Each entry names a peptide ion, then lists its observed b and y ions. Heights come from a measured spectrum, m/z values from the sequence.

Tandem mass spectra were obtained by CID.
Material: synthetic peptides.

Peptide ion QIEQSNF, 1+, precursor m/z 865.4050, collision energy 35
280.129 1 y2
367.161 14 y3
371.193 15 b3
495.220 49 y4
499.251 49 b4
586.283 62 b5
624.262 82 y5
700.326 100 b6
737.346 11 y6

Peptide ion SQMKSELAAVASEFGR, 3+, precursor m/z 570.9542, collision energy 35
175.119 1 y1
216.098 2 b2
232.140 7 y2
333.664 2 y6²⁺
347.138 2 b3
379.209 51 y3
383.198 7 y7²⁺
402.700 2 b7²⁺
418.717 6 y8²⁺
438.218 11 b8²⁺
454.235 3 y9²⁺
473.737 38 b9²⁺
475.233 9 b4
508.251 32 y4
510.777 4 y10²⁺
523.271 68 b10²⁺
558.790 78 b11²⁺
562.265 5 b5
595.283 85 y5
602.306 21 b12²⁺
666.321 100 y6
691.308 2 b6
740.361 26 b14²⁺
748.382 5 y14²⁺
765.389 12 y7
768.872 11 b15²⁺
804.392 5 b7
836.426 4 y8
875.429 7 b8
946.466 21 b9
1045.535 3 b10

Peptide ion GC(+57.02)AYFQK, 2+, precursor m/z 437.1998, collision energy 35
147.113 4 y1
218.059 29 b2
275.171 3 y2
289.096 16 b3
408.689 8 y6²⁺
422.240 13 y3
452.160 5 b4
585.303 41 y4
599.228 4 b5
656.340 100 y5
727.287 10 b6

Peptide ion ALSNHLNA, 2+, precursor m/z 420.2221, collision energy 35
185.128 30 b2
204.098 6 y2
272.160 2 b3
317.182 2 y3
328.162 3 y6²⁺
375.698 48 b7²⁺
384.704 9 y7²⁺
454.241 1 y4
523.262 2 b5
568.284 4 y5
636.346 12 b6
655.316 100 y6
750.389 4 b7
768.400 2 y7

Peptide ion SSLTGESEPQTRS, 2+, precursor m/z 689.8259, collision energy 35
262.151 6 y2
288.155 3 b3
359.180 1 y6²⁺
363.199 6 y3
389.203 9 b4
491.257 3 y4
546.252 7 y10²⁺
575.267 15 b6
588.310 100 y5
602.794 22 y11²⁺
637.305 54 b12²⁺
646.310 19 y12²⁺
662.299 15 b7
717.353 18 y6
791.342 26 b8
804.385 27 y7
888.395 2 b9
933.427 8 y8
990.449 27 y9
1016.453 5 b10
1091.496 10 y10
1117.501 6 b11

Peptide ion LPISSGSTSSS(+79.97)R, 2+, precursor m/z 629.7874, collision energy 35
211.144 23 b2
324.228 20 b3
342.117 3 y2
352.634 1 y6²⁺
381.145 2 y7²⁺
411.260 15 b4
424.661 5 y8²⁺
429.149 3 y3
468.177 4 y9²⁺
498.292 9 b5
516.181 10 y4
524.719 43 y10²⁺
555.314 11 b6
573.245 100 y11²⁺
617.229 4 y5
642.346 1 b7
704.261 5 y6
743.393 2 b8
761.283 14 y7
830.425 5 b9
848.315 24 y8
917.457 8 b10
935.347 52 y9
1048.431 22 y10
1084.456 14 b11
1145.483 3 y11

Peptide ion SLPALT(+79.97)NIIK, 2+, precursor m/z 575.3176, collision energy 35
201.123 1 b2
260.197 2 y2
426.733 3 y7²⁺
475.260 100 y8²⁺
482.297 2 b5
668.338 2 y5
890.438 2 b8
949.512 5 y8
1003.522 6 b9

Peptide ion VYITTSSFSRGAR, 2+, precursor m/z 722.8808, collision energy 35
246.156 3 y2
263.139 60 b2
303.178 27 y3
376.223 13 b3
390.709 6 y7²⁺
434.225 11 y8²⁺
459.279 16 y4
477.271 11 b4
484.749 18 y9²⁺
535.273 50 y10²⁺
546.311 13 y5
571.796 3 b10²⁺
578.318 5 b5
591.815 85 y11²⁺
600.306 5 b11²⁺
635.825 8 b12²⁺
665.350 61 b6
673.347 47 y12²⁺
693.379 34 y6
752.383 5 b7
780.411 18 y7
867.443 27 y8
899.451 3 b8
968.491 23 y9
986.483 2 b9
1069.538 34 y10
1142.584 35 b10
1182.623 16 y11
1199.605 10 b11
1270.643 100 b12

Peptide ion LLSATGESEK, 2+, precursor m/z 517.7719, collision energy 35
227.175 24 b2
314.207 4 b3
363.187 3 y3
385.245 2 b4
404.688 1 y8²⁺
461.230 1 y9²⁺
486.292 5 b5
492.230 1 y4
549.251 11 y5
650.299 12 y6
672.356 1 b7
721.336 7 y7
808.368 100 y8
921.452 2 y9